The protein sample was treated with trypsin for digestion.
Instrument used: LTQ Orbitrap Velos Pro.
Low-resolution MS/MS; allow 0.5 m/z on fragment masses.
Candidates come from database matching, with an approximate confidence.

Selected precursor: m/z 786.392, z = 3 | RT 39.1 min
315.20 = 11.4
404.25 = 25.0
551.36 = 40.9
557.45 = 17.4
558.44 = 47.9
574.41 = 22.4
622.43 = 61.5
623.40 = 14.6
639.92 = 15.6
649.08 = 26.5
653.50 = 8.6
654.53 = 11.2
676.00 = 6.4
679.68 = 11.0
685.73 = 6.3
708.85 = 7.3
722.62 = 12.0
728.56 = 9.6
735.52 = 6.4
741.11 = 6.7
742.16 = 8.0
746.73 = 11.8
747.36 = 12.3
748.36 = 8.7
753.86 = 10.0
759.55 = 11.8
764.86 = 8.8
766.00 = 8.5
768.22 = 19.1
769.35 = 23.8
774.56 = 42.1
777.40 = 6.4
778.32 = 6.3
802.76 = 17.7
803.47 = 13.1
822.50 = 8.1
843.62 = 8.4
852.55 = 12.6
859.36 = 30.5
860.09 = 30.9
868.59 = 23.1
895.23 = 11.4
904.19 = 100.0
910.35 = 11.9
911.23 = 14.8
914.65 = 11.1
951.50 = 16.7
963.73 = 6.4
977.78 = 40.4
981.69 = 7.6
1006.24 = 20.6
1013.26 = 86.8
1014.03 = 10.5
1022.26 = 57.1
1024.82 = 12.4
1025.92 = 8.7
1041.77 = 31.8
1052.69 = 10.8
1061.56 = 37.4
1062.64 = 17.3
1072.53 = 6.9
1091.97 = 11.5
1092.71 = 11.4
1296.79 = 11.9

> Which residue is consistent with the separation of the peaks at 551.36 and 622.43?
The observed gap, 71.07, agrees with the residue mass of alanine (A), 71.04.

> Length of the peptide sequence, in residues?
Length: 21 residues.

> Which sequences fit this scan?
* TNVPELM[+15.9949]IM[+15.9949]PFTESLAFGATR (firm)

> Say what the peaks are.
y4 (404.25), y5 +F (551.36), y6 +A (622.43), y7 +L (735.52), y8 +S (822.50), y9 +E (951.50), y10 +T (1052.69), y12 +PF (1296.79), y12(2+) (649.08), y13(2+) +M[+15.9949] (722.62), y15(2+) +M[+15.9949]I (852.55), y18(2+) +PEL (1022.26), b3 +TNV (315.20), b6 +PEL (654.53), b8 +M[+15.9949]I (914.65), b9 +M[+15.9949] (1061.56), b11(2+) +PF (653.50), b15(2+) (868.59), b16(2+) +A (904.19), b17(2+) +F (977.78), b18(2+) +G (1006.24), b19(2+) +A (1041.77), b20(2+) +T (1091.97), y12-H2O(2+) (639.92), y15-H2O(2+) (843.62), b13-H2O(2+) (759.55), b15-H2O(2+) (859.36), y6 isotope (623.40), b9 isotope (1062.64)

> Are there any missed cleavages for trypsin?
Zero missed sites.

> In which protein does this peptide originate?
Putative amidase AmiB2 (amiB2, P9WQ97), residues 123 to 143.

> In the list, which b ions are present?
b3, b6, b8, b9, b11, b15, b16, b17, b18, b19 and b20.

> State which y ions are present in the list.
y4, y5, y6, y7, y8, y9, y10, y12, y13, y15 and y18.